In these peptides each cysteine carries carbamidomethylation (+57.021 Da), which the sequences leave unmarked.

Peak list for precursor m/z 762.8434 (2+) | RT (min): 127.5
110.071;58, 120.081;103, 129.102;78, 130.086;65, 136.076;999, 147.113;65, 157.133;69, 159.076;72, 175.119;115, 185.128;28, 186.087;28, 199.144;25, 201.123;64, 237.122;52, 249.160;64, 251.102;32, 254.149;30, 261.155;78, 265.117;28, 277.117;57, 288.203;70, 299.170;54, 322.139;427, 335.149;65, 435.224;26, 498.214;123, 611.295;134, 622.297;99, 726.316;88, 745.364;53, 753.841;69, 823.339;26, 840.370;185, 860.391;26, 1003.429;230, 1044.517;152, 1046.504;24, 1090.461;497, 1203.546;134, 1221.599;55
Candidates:
1. TGYLSYNDIYCR [secure]
Formula: C67H97N17O22S | Precursor mass error: +0.5 ppm | Explained intensity: 69% | Bonds covered: 9 of 11 | Organism: Homo sapiens | Neutral mass: 1523.672 Da | Stretches of unproven order: T1-G2, N7-D8
Labelled peaks:
| m/z | ion |
|---|---|
| 136.076 | imm. Y |
| 159.076 | b2 |
| 175.119 | y1 |
| 201.123 | LS internal |
| 251.102 | SY internal |
| 322.139 | b3 |
| 335.149 | y2 |
| 435.224 | b4 |
| 498.214 | y3 |
| 611.295 | y4 |
| 753.841 | parent-H2O²⁺ |
| 823.339 | y6-NH3 |
| 840.370 | y6 |
| 1003.429 | y7 |
| 1090.461 | y8 |
| 1203.546 | y9 |

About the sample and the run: Species sampled: Homo sapiens. Sample conditions: material: peripheral blood mononuclear cell nuclear extract; treatment: none (nuclear proteome); extract: nuclear extract, FASP digest; method: label-free, SAX fractionation; fraction: SAX pH 6. MS/MS fragmentation: HCD.